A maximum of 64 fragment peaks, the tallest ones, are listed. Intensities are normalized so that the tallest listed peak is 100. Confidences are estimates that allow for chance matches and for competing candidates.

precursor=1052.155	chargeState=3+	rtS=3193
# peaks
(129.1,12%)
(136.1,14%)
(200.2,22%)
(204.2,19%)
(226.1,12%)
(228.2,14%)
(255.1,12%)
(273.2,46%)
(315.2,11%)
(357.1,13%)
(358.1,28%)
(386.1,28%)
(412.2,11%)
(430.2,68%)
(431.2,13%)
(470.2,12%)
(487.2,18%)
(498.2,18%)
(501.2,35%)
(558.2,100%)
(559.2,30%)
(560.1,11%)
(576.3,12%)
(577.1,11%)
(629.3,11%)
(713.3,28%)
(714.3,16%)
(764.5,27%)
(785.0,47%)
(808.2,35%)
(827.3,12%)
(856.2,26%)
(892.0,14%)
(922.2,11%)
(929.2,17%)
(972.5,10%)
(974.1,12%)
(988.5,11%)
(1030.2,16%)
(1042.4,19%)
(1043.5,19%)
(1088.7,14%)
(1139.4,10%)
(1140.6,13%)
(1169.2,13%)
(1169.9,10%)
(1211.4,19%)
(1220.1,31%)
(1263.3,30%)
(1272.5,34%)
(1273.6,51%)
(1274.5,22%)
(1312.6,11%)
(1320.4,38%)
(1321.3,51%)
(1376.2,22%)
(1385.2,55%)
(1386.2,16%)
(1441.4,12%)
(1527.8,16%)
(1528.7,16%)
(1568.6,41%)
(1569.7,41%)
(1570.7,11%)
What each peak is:
  204.2 y2
  430.2 y4
  501.2 y5
  713.3 y7
  357.1 y7(2+)
  827.3 y8
  1042.4 y10
  1568.6 y15
  785.0 y15(2+)
  892.0 y17(2+)
  1030.2 y19(2+)
  1169.2 y21(2+)
  1263.3 y23(2+)
  1320.4 y24(2+)
  1441.4 y26(2+)
  273.2 b3
  386.1 b4
  629.3 b6
  129.1 y1-H2O
  412.2 y4-H2O
  1139.4 y11-H2O
  255.1 b3-H2O
  498.2 b5-NH3
  358.1 a4
  487.2 a5
  315.2 y3-H2O or b6(2+)
  136.1 immonium Y
  431.2 y4 M+1
  714.3 y7 M+1
  1569.7 y15 M+1
Shortlist:
1) ASNLENSTYDLYTIPKDADSQNPDAPEGK selected as M+1 (leaning)
2) ASNLENSTYDLYTIPKDADSQ(+0.98)NPDAPEGK (doubtful)
The extra dalton could be deamidation or an isotope peak.
Observed mass: 3153.443 Da (M+1 peak)

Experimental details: Digestion enzyme: trypsin. MS/MS on Orbitrap Fusion, fragmentation by HCD. Fragment masses are of low resolution, good to about 0.5 m/z.